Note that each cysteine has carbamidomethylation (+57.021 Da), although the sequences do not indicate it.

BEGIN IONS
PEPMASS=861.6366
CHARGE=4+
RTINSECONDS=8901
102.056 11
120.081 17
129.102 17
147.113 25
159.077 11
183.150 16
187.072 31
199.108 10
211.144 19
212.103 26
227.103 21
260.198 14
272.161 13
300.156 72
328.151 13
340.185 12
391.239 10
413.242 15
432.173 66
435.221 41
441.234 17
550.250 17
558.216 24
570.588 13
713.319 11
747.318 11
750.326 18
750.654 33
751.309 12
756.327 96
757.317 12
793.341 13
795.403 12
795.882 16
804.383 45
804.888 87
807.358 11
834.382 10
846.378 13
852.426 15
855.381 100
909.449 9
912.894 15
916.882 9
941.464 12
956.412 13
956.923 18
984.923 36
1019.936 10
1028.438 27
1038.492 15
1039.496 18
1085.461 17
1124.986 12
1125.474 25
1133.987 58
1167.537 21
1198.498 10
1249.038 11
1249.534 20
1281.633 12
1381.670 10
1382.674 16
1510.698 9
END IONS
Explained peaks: {"147.11": "y1 +K", "435.22": "y4 +SSN", "550.25": "y5 +N(deam)", "713.32": "y6 +Y", "855.38": "y15++", "570.59": "y15+++", "912.89": "y16++ +D", "956.41": "y17++ +S", "984.92": "y18++ +G", "1028.44": "y19++ +S", "1085.46": "y20++ +N", "1133.99": "y21++ +P", "756.33": "y21+++", "1198.50": "y22++ +E", "1249.04": "y23++ +T", "187.07": "b2 +GE", "300.16": "b3 +L", "413.24": "b4 +L", "834.38": "b8", "129.10": "y1-H2O", "846.38": "y15-H2O++", "1019.94": "y19-NH3++", "1124.99": "y21-H2O++", "1125.47": "y21-NH3++", "159.08": "a2", "272.16": "a3", "199.11": "int. EP-CO", "212.10": "int. PN", "227.10": "int. EP", "328.15": "int. TEP", "441.23": "int. LTEP", "558.22": "int. PNSGSD", "102.06": "immonium E", "120.08": "immonium F", "1249.53": "y23++ isotope"}
Peptide: GELLGCFGLTEPNSGSDPSSMETRAHYN(deam)SSNK (good)
Chemical formula: C142H219N41O55S2
Calculated mass: 3442.5042 Da
Precursor error: +3.8 ppm
From protein: Glutaryl-CoA dehydrogenase, mitochondrial (GCDH, Q92947)
Location: 171-202
Organism: Homo sapiens
Measured neutral mass: 3442.517 Da
Order not shown by the fragments: G1-E2, G5-G8, P18-H26, S29-N31

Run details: The biological material was derived from Homo sapiens. Sample conditions: material: colorectal tissue, microdissected cells (FFPE); clinical group: adenoma. The peptides result from digestion with trypsin. Fragmentation mode: HCD.